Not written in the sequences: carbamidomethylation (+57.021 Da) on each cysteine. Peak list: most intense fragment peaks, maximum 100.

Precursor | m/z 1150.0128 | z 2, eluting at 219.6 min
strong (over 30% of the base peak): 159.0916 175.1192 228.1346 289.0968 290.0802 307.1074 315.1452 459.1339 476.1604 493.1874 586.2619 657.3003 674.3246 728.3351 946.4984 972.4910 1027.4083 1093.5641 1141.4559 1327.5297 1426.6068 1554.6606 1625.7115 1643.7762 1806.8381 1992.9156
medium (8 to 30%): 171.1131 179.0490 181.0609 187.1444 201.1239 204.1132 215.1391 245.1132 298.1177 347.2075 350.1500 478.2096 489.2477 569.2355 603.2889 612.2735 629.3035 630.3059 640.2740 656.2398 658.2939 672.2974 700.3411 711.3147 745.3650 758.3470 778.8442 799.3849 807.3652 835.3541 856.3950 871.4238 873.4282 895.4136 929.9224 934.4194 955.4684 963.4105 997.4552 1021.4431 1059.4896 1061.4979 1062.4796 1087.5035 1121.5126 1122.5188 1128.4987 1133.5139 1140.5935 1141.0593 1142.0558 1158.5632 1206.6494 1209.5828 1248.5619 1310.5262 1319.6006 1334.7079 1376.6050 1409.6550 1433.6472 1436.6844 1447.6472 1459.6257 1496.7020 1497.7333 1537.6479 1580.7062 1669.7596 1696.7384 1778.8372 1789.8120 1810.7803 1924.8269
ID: AGVFNNAAQVWNHSFYWQC (prob. 99%)
Modifications: only the fixed ones
Calculated mass: 2298.0065 Da
Share of listed intensity explained: 59%
Backbone bonds with an ion: 15 of 18
Observed mass: 2298.011 Da
Termini: one end was not made by the enzyme
Ion assignments:
| m/z | ion |
|---|---|
| 179.05 | y1 +C |
| 307.11 | y2 +Q |
| 493.19 | y3 +W |
| 1027.41 | y7 |
| 1141.46 | y8 +N |
| 1327.53 | y9 +W |
| 1426.61 | y10 +V |
| 1554.66 | y11 +Q |
| 1625.71 | y12 +A |
| 1696.74 | y13 +A |
| 1810.78 | y14 +N |
| 1924.83 | y15 +N |
| 228.13 | b3 +AGV |
| 489.25 | b5 +FN |
| 603.29 | b6 +N |
| 674.32 | b7 +A |
| 745.37 | b8 +A |
| 873.43 | b9 +Q |
| 972.49 | b10 +V |
| 1158.56 | b11 +W |
| 1496.70 | b14 +NHS |
| 1643.78 | b15 +F |
| 1806.84 | b16 +Y |
| 1992.92 | b17 +W |
| 289.10 | y2-H2O |
| 290.08 | y2-NH3 |
| 476.16 | y3-NH3 |
| 1537.65 | y11-NH3 |
| 586.26 | b6-NH3 |
| 657.30 | b7-NH3 |
| 728.34 | b8-NH3 |
| 856.40 | b9-NH3 |
| 955.47 | b10-NH3 |
| 1789.81 | b16-NH3 |
| 895.41 | b16-NH3(2+) |
| 1778.84 | a16 |
| 315.15 | internal WQ |
| 350.15 | internal YW |
| 478.21 | internal YWQ |
| 159.09 | Imm-W |

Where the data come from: Proteins were cut into peptides with trypsin. Spectra were recorded on Q Exactive using HCD fragmentation.